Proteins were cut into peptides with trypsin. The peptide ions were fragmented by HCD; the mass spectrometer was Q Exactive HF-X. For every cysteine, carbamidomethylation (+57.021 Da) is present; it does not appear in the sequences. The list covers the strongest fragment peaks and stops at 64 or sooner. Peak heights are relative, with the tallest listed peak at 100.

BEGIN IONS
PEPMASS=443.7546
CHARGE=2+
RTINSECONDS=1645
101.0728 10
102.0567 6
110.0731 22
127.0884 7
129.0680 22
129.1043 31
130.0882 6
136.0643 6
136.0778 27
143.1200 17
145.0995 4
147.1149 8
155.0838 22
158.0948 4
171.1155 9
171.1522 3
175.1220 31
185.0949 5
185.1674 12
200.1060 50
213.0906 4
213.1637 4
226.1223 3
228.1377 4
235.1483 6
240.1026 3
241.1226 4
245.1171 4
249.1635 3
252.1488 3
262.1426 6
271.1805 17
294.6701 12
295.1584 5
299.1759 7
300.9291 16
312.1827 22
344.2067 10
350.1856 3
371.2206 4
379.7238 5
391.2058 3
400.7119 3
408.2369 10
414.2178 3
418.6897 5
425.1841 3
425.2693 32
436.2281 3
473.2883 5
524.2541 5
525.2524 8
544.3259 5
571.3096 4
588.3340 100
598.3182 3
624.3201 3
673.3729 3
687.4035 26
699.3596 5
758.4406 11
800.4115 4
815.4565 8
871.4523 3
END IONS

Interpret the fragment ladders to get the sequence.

The precursor sits at m/z 443.7546 with charge 2+, so the neutral mass is 885.495 Da.

y-ion ladder, read starting at the C-terminus, from H2O plus a proton (19.018):
y1 175.1220: +156.1042 = R
y2 312.1827: +137.0607 = H
y3 425.2693: +113.0866 = L/I
y4 588.3340: +163.0647 = Y
y5 687.4035: +99.0695 = V
y6 758.4406: +71.0371 = A
y7 815.4565: +57.0159 = G
Mass difference, last y ion to MH+: 71.05 = A

b ions, from the N-terminus, starting at a proton (1.007):
b? 129.0680: +128.0607 = a mass that would fit Q, or A + G
b? 200.1060: +71.0380 = A
b? 299.1759: +99.0699 = V

The peptide matched here is AGAVYIHR; its mass is calculated as 885.482 Da. The steps do not tell L from I, so the letters chosen there are not shown by the ladders.

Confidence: 0.99
Matched peaks: [(101.0728, "a2"), (110.0731, "immonium H"), (129.0680, "b2"), (136.0778, "immonium Y"), (143.1200, "internal AV-28"), (158.0948, "y1-17"), (171.1155, "internal AV"), (175.1220, "y1"), (200.1060, "b3"), (228.1377, "internal GAV"), (271.1805, "a4"), (294.6701, "y4^2"), (295.1584, "y2-17"), (299.1759, "b4"), (312.1827, "y2"), (344.2067, "y5^2"), (379.7238, "y6^2"), (391.2058, "internal GAVY"), (408.2369, "y7^2"), (414.2178, "internal YIH"), (425.2693, "y3"), (571.3096, "y4-17"), (588.3340, "y4"), (687.4035, "y5"), (758.4406, "y6"), (815.4565, "y7")]